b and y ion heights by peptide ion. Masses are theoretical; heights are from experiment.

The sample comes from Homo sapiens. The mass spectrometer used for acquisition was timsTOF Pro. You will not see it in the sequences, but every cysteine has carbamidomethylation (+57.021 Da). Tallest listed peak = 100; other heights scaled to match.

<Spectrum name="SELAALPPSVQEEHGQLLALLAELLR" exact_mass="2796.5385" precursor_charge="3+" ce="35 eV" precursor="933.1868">
<peak_mz>401.203 585.324 898.572 1011.656 1107.118</peak_mz>
<y>38.72 28.39 37.43 37.43 100.00</y>
<assignment>"b4" "b6" "y8" "y9" "y20++"</assignment>
</Spectrum>

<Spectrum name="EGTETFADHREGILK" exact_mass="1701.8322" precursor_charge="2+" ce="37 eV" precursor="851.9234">
<peak_mz>260.197 430.302 559.345 851.342 852.505 988.401 1038.569</peak_mz>
<y>89.84 42.97 100.00 75.00 41.41 61.72 73.44</y>
<assignment>"y2" "y4" "y5" "b8" "y7" "b9" "y9"</assignment>
</Spectrum>

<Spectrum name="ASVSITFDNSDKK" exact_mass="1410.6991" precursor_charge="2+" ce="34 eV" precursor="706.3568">
<peak_mz>458.261 477.267 591.310 706.337 706.377 853.405 954.453 1067.537 1154.569</peak_mz>
<y>65.67 100.00 42.16 82.37 22.55 37.26 65.67 62.74 65.67</y>
<assignment>"b5" "y4" "y5" "y6" "b7" "y7" "y8" "y9" "y10"</assignment>
</Spectrum>

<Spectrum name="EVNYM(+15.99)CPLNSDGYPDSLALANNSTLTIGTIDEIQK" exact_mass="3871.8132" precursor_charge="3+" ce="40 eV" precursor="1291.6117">
<peak_mz>632.325 745.409 813.291 903.478 1157.610 1230.694</peak_mz>
<y>85.11 47.36 85.99 100.00 69.29 37.72</y>
<assignment>"y5" "y6" "b6" "y8" "y22++" "y11"</assignment>
</Spectrum>

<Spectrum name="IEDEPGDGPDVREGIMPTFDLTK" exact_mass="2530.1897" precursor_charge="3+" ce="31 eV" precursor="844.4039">
<peak_mz>243.134 358.161 361.245 411.224 476.271 487.203 584.256 640.791 641.278 704.369 705.313 733.823 753.903 756.305 790.365 813.326 821.440 855.886 859.943 888.453 945.967 952.481 974.478 1023.004 1025.406 1065.565 1085.984 1087.525 1122.586 1124.474 1145.039 1193.049 1209.560 1466.639</peak_mz>
<y>35.55 27.93 27.61 21.90 19.36 100.00 20.95 14.60 22.22 36.18 23.49 28.25 25.07 22.53 79.69 21.58 19.68 38.72 18.41 35.86 36.50 8.57 70.46 91.11 24.12 21.26 12.06 29.52 26.66 17.46 51.42 39.67 33.96 12.70</y>
<assignment>"b2" "b3" "y3" "y7++" "y4" "b4" "b5" "b12++" "b6" "y12++" "b13++" "b14++" "y13++" "b7" "b15++" "b8" "y7" "b16++" "y15++" "y16++" "y17++" "y8" "y18++" "y19++" "b10" "y9" "b20++" "y20++" "y10" "b11" "y21++" "b22++" "y22++" "b14"</assignment>
</Spectrum>

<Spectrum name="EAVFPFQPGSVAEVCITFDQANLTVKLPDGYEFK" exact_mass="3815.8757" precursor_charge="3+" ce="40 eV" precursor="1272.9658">
<peak_mz>300.155 447.224 643.309 691.345 819.404</peak_mz>
<y>76.46 87.26 80.37 54.88 100.00</y>
<assignment>"b3" "b4" "y5" "b6" "b7"</assignment>
</Spectrum>

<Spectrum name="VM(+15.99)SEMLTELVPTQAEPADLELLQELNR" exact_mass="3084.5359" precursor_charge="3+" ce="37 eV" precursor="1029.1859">
<peak_mz>289.162 402.246 463.186 531.289 659.347 705.883 707.310 770.404 772.431 805.923 808.358 885.515 937.401 969.002 1014.558 1018.537 1050.485 1127.642 1149.553 1190.124</peak_mz>
<y>35.96 32.03 36.94 43.36 100.00 61.08 24.63 38.92 35.47 4.43 51.71 10.35 31.03 47.78 28.56 34.99 11.82 25.12 23.65 30.54</y>
<assignment>"y2" "y3" "b4" "y4" "y5" "y12++" "b6" "y13++" "y6" "y14++" "b7" "y7" "b8" "y17++" "y8" "y18++" "b9" "y9" "b10" "y21++"</assignment>
</Spectrum>

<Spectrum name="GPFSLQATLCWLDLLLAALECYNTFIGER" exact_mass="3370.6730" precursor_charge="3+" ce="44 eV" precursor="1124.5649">
<peak_mz>361.183 474.267 502.266 621.336 630.325 701.327 701.362 722.383 736.846 772.364 802.409 836.426 915.493 999.489 1159.520 1288.563 1489.714 1543.721 1602.798 1656.805</peak_mz>
<y>58.06 24.13 28.15 58.64 26.44 64.94 37.94 39.09 100.00 48.27 91.94 32.76 31.62 51.17 58.64 31.62 39.65 31.03 11.49 35.62</y>
<assignment>"y3" "y4" "b5" "y5" "b6" "y11++" "b7" "y6" "y12++" "y13++" "b8" "y7" "b9" "y8" "y9" "y10" "b13" "y13" "b14" "y14"</assignment>
</Spectrum>